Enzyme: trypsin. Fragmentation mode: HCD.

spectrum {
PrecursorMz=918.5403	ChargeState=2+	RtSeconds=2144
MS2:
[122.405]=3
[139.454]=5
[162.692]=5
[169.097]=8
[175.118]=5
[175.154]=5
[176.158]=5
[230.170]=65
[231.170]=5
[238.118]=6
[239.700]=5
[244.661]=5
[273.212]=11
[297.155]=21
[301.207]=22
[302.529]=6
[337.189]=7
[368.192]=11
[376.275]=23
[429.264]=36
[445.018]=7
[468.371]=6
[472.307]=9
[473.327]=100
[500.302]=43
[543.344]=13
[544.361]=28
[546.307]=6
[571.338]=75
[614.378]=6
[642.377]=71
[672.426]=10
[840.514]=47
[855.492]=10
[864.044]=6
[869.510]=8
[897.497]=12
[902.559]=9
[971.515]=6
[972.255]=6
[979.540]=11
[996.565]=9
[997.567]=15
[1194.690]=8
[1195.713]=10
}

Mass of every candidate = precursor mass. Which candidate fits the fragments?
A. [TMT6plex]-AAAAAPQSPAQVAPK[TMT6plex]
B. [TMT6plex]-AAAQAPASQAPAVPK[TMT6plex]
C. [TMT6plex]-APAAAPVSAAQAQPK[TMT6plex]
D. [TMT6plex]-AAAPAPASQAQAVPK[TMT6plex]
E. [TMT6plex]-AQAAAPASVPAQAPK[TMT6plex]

(E)
b and y ions matched: 5 for A, 7 for B, 4 for C, 3 for D and 12 for E.

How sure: 99%
What each peak is: 473.327 (y_2) | 571.338 (b_4) | 642.377 (b_5) | 230.170 (cleaved tag) | 840.514 (y_6) | 500.302 (b_3) | 429.264 (b_2) | 544.361 (y_3) | 376.275 (y_1) | 301.207 (b_1) | 297.155 (int(PAQ)) | 543.344 (a_4) | 897.497 (b_8) | 368.192 (int(PAQA)) | 979.540 (b_9-NH3) | 273.212 (a_1) | 672.426 (y_4) | 996.565 (b_9) | 472.307 (a_3) | 169.097 (int(AP)) | 614.378 (a_5)